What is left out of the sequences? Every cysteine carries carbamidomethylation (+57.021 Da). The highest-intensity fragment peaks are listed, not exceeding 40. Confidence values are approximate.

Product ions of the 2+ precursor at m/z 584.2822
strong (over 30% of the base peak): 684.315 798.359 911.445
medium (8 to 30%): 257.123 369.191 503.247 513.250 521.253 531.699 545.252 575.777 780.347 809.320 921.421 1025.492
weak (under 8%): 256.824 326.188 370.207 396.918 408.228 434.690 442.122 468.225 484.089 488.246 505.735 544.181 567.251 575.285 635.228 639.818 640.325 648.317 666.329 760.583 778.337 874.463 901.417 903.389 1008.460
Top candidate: AANINYDTGTK
Estimated probability: 99%
Modified residues: none; Calculated mass: 1166.5568 Da; Precursor mass error: -5.9 ppm; Explained intensity: 65%; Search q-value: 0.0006; Measured neutral mass: 1166.550 Da; Cleavage: one end was not made by the enzyme
Identified fragments:
798.359: y7
684.315: y6
911.445: y8
1025.492: y9
575.777: prec-NH3 2+
513.250: y9 2+
257.123: b3
503.247: y5-H2O
780.347: y7-H2O
521.253: y5
1008.460: y9-NH3
903.389: b9-NH3
575.285: prec-H2O 2+
370.207: b4

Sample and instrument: Proteins were subjected to digestion with trypsin. The fragmentation method was CID, and the measurements were made on timsTOF Pro.